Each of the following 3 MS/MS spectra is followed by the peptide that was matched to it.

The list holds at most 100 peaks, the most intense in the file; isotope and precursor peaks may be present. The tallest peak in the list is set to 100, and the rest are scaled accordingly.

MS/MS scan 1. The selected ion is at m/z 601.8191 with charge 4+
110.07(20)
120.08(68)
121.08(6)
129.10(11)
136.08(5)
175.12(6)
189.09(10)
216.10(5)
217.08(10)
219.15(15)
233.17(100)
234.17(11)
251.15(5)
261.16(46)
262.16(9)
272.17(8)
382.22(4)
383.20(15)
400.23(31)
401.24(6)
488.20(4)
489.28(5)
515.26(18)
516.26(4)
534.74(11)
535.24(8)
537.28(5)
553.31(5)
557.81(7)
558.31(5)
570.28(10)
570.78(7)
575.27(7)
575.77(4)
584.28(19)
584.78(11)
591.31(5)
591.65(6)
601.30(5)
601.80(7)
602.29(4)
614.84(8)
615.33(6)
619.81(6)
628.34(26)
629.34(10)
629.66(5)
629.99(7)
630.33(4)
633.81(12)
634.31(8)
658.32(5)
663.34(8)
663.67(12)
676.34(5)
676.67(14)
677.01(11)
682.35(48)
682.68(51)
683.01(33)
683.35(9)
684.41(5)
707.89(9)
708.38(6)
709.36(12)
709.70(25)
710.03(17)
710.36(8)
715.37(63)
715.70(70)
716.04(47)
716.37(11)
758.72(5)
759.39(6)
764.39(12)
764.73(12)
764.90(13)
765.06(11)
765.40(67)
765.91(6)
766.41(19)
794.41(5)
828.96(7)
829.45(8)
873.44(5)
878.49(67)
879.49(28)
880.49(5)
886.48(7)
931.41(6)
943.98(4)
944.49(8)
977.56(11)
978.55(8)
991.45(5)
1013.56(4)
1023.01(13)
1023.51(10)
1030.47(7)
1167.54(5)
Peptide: LFVGTDDKNSVNHVIHIDQPR
Certainty: 99%
Runners-up: -
Molecular formula: C105H166N32O33; Precursor mass error: +7.4 ppm; Order not fixed by the main ion series: S10-V11
Peak labels: imm. H at 110.07; imm. F at 120.08; imm. F M+1 at 121.08; y1 at 175.12; internal-TD-CO at 189.09; internal-TD at 217.08; a2 at 233.17; a2 M+1 at 234.17; internal-IH at 251.15; b2 at 261.16; b2 M+1 at 262.16; y2 at 272.17; y3-H2O at 382.22; y6 2+ at 383.20; y3 at 400.23; y3 M+1 at 401.24; y8 2+ at 489.28; y4 at 515.26; y4 M+1 at 516.26; y9 2+ at 557.81; y9 2+ M+1 at 558.31; y15 3+ at 591.31; y15 3+ M+1 at 591.65; y10 2+ at 614.84; y10 2+ M+1 at 615.33; y5 at 628.34; y5 M+1 at 629.34; y16 3+ at 629.66; y16 3+ M+1 at 629.99; y16 3+ M+2 at 630.33; y17 3+ at 663.34; y17 3+ M+1 at 663.67; y18 3+ at 682.35; y18 3+ M+1 at 682.68; y18 3+ M+2 at 683.01; y18 3+ M+3 at 683.35; y12 2+ at 707.89; y12 2+ M+1 at 708.38; y19 3+ at 715.37; y19 3+ M+1 at 715.70; y19 3+ M+2 at 716.04; y19 3+ M+3 at 716.37; y20 3+ at 764.39; y13 2+ at 764.90; y6 at 765.40; y6 M+1 at 766.41; y14 2+ at 828.96; y7 at 878.49; y7 M+1 at 879.49; y7 M+2 at 880.49; y15 2+ at 886.48; y16 2+ at 943.98; y16 2+ M+1 at 944.49; y8 at 977.56; y8 M+1 at 978.55; y18 2+ at 1023.01; y18 2+ M+1 at 1023.51

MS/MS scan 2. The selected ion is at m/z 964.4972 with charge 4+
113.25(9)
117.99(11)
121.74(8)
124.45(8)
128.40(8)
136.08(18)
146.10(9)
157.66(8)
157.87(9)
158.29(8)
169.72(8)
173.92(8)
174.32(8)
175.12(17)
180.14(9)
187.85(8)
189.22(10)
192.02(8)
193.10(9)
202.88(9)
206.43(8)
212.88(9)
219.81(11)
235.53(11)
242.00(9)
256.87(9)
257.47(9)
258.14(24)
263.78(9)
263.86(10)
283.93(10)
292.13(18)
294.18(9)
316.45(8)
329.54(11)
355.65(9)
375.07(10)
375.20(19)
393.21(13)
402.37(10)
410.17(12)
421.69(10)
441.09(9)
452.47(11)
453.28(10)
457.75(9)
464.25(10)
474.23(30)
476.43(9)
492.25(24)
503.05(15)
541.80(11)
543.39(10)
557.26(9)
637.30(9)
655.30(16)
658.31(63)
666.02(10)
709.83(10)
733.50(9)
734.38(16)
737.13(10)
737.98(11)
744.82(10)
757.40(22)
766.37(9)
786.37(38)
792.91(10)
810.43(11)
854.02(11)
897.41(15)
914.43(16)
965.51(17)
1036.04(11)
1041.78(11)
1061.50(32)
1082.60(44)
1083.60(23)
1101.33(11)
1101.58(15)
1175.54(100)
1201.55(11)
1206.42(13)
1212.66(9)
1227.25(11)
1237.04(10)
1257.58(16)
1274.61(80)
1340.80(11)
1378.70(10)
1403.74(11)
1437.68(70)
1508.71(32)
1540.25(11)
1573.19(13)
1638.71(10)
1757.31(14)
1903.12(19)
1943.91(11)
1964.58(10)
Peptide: GPVLSIRVC(cam)RDM(ox)ITRRSLGYAYVNFQQPADAER
Certainty: 90%
Runners-up: -
Molecular formula: C166H268N52O50S2; Precursor mass error: +3.3 ppm; Order not fixed by the main ion series: G1-I13, T14-Y20, P28-D30, A31-E32
Peak labels: imm. Y at 136.08; y1 at 175.12; internal-SLG at 258.14; internal-GYA at 292.13; y3 at 375.20; y6 at 658.31; b13 2+ at 757.40; y7 at 786.37; y8-NH3 at 897.41; y8 at 914.43; y9 at 1061.50; y10 at 1175.54; y11-NH3 at 1257.58; y11 at 1274.61; y12 at 1437.68; y13 at 1508.71

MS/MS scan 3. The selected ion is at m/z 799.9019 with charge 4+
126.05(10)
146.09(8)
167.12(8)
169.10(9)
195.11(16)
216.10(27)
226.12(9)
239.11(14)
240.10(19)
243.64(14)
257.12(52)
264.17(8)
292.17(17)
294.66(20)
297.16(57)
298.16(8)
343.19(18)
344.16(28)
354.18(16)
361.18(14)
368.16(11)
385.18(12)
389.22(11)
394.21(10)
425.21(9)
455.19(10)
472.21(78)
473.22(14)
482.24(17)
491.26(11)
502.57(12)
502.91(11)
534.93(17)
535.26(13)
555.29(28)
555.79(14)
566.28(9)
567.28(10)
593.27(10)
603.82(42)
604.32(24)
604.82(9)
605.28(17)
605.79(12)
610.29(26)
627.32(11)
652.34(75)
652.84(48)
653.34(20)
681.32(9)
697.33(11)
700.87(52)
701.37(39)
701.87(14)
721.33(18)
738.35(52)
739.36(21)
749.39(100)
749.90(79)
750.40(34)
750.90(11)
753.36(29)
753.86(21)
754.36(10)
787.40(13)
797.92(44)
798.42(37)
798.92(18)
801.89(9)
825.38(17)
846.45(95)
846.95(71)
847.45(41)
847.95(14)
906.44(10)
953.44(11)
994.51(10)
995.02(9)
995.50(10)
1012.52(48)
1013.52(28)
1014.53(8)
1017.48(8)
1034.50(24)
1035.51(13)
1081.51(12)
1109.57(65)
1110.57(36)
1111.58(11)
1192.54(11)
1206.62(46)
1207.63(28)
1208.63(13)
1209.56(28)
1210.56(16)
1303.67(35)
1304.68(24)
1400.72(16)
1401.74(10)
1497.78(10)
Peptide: SQQQPQQQQQPAQPPPPPPPPQQQQQQK
Certainty: 99%
Runners-up: -
Molecular formula: C137H214N44O45; Precursor mass error: -0.8 ppm; Order not fixed by the main ion series: S1-Q2, P5-Q6, P11-Q13, P21-Q22, Q23-K28
Peak labels: internal-PP-CO at 167.12; internal-PA at 169.10; internal-PP at 195.11; b2 at 216.10; internal-QP at 226.12; internal-QQ at 257.12; internal-PPP at 292.17; internal-QPA at 297.16; internal-QPA M+1 at 298.16; b3 at 344.16; internal-QQP at 354.18; internal-QQQ at 385.18; internal-PPPP at 389.22; y6 2+ at 394.21; internal-QQPA at 425.21; b4-NH3 at 455.19; b4 at 472.21; b4 M+1 at 473.22; internal-QQQP at 482.24; internal-PAQPP at 491.26; y9 2+ at 555.29; y9 2+ M+1 at 555.79; y10 2+ at 603.82; y10 2+ M+1 at 604.32; y10 2+ M+2 at 604.82; internal-PQQQQ at 610.29; y11 2+ at 652.34; y11 2+ M+1 at 652.84; y11 2+ M+2 at 653.34; b6 at 697.33; y12 2+ at 700.87; y12 2+ M+1 at 701.37; y12 2+ M+2 at 701.87; internal-PQQQQQ at 738.35; internal-PQQQQQ M+1 at 739.36; y13 2+ at 749.39; y13 2+ M+1 at 749.90; y13 2+ M+2 at 750.40; y13 2+ M+3 at 750.90; y6 at 787.40; y14 2+ at 797.92; y14 2+ M+1 at 798.42; y14 2+ M+2 at 798.92; b7 at 825.38; y15 2+ at 846.45; y15 2+ M+1 at 846.95; y15 2+ M+2 at 847.45; y15 2+ M+3 at 847.95; b8 at 953.44; y8 at 1012.52; y8 M+1 at 1013.52; y8 M+2 at 1014.53; b9 at 1081.51; y9 at 1109.57; y9 M+1 at 1110.57; y9 M+2 at 1111.58; b10-NH3 at 1192.54; y10 at 1206.62; y10 M+1 at 1207.63; y10 M+2 at 1208.63; b10 at 1209.56; b10 M+1 at 1210.56; y11 at 1303.67; y11 M+1 at 1304.68; y12 at 1400.72; y12 M+1 at 1401.74; y13 at 1497.78

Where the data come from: The sample derives from Homo sapiens. Fragment ions were generated by HCD.